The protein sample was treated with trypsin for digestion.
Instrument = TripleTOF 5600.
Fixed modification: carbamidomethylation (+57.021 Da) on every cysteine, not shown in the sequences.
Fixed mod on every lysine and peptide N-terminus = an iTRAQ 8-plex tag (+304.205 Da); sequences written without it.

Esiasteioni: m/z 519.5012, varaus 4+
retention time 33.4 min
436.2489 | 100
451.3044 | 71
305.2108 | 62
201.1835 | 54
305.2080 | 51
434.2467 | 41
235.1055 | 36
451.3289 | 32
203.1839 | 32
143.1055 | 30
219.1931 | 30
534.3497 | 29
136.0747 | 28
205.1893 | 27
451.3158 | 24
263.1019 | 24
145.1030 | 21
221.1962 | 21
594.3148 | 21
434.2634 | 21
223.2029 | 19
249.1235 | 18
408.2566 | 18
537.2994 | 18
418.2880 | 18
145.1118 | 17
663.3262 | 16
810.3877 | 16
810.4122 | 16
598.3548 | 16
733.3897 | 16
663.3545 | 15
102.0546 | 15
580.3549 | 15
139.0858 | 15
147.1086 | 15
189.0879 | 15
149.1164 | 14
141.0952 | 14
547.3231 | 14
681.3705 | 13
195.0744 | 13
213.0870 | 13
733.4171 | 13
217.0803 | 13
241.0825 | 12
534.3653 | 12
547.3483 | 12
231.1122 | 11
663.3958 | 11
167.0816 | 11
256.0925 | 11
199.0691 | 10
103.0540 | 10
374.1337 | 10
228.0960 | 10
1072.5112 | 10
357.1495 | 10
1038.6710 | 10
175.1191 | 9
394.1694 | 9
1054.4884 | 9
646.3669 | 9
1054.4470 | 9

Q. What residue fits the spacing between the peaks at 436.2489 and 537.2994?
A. gap=101.0505; residue=threonine (T); residue mass=101.0477

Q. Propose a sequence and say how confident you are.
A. MTGSEFDFEEM[Oxidation]K, probability 99%

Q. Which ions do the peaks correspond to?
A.
102.0546 → immonium E
305.2108 → intact tag
408.2566 → a1
436.2489 → b1
451.3158 → y1
534.3497 → y2-CH4SO
537.2994 → b2
594.3148 → b3
598.3548 → y2
663.3545 → b4-H2O
663.3958 → y3-CH4SO
810.3877 → b5
1054.4884 → b7-H2O
1072.5112 → b7